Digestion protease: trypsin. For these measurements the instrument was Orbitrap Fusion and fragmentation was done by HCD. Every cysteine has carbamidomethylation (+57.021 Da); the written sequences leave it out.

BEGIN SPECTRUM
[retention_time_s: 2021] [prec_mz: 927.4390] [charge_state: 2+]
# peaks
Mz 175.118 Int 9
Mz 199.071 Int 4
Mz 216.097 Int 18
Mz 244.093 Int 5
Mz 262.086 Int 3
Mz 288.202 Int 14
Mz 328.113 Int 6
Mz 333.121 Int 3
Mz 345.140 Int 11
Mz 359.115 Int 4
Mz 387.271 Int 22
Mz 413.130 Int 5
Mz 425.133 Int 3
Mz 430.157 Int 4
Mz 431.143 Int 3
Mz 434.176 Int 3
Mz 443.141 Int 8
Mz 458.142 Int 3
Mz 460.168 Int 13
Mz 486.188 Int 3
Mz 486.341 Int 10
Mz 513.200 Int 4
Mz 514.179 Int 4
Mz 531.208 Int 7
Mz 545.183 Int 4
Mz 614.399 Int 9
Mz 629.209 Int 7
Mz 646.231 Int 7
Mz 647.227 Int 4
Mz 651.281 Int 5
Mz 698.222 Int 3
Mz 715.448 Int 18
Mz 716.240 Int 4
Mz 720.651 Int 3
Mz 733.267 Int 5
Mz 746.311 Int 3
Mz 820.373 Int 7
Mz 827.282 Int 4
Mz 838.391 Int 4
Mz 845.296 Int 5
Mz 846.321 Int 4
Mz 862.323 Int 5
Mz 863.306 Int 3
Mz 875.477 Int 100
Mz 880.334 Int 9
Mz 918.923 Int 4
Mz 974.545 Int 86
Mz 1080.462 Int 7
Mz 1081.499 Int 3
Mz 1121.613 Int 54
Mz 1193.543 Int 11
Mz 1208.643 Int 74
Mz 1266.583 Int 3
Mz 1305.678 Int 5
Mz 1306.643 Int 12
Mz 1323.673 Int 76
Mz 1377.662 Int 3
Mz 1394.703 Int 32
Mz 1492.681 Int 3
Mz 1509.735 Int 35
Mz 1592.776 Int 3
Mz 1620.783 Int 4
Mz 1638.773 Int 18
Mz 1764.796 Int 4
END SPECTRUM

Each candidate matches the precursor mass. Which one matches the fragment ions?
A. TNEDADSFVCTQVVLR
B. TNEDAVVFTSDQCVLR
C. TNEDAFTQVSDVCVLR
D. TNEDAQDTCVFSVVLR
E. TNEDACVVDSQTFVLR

A. Number of matched b and y ions: 21 for A, 11 for B, 11 for C, 12 for D and 11 for E.

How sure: 0.98
Assigned peaks: 175.118 y1, 199.071 b2-NH3, 216.097 b2, 244.093 internal-NE, 262.086 internal-CT, 288.202 y2, 328.113 b3-NH3, 345.140 b3, 387.271 y3, 430.157 internal-NEDA, 431.143 internal-EDAD, 443.141 b4-NH3, 460.168 b4, 486.341 y4, 513.200 b5-H2O, 514.179 b5-NH3, 531.208 b5, 614.399 y5, 629.209 b6-NH3, 646.231 b6, 715.448 y6, 716.240 b7-NH3, 733.267 b7, 862.323 b8-H2O, 863.306 b8-NH3, 875.477 y7, 880.334 b8, 918.923 parent-NH3²⁺, 974.545 y8, 1121.613 y9, 1208.643 y10, 1306.643 y11-NH3, 1323.673 y11, 1394.703 y12, 1509.735 y13, 1620.783 y14-H2O, 1638.773 y14